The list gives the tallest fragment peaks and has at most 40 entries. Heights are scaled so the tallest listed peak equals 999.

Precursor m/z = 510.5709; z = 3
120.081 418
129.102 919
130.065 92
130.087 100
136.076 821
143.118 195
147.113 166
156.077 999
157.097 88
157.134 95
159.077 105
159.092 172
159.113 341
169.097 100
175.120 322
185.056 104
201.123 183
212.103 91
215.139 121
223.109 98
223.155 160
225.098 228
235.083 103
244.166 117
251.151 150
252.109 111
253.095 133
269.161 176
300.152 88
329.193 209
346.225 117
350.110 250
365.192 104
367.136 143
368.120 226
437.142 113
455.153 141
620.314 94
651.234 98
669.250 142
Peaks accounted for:
y1 +H	156.08
y2 +I	269.16
b3 +DDH	368.12
b4 +S	455.15
b6 +VD	669.25
y2-H2O	251.15
b3-H2O	350.11
b4-H2O	437.14
b6-H2O	651.23
NHI internal	365.19
Proposed sequence: DDHSVDVENHIIH
Match probability: 90%
Elemental formula: C64H96N20O24 | Mass error: +0.2 ppm | Share of listed intensity explained: 28% | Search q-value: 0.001 | Protein match: GPI anchored protein, putative (NFIA_106410, A1CX01) | Residues: 314-326 | Observed mass: 1528.691 Da | Cleavage: one end was not made by the enzyme

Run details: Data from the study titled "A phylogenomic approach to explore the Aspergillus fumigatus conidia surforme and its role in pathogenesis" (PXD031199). Trypsin shaving of the conidial surface of four Aspergillus species (A. fumigatus, A. fischeri, A. oerlinghausenensis, A. lentulus) in resting and swollen (4 h germinated) conidia. The aim is to find surface proteins unique to A. fumigatus. Three biological replicates per species. Experimental condition: material: conidial surface peptides (trypsin shaving); medium: potato dextrose agar. The proteins had been digested by trypsin. MS used: Q Exactive HF.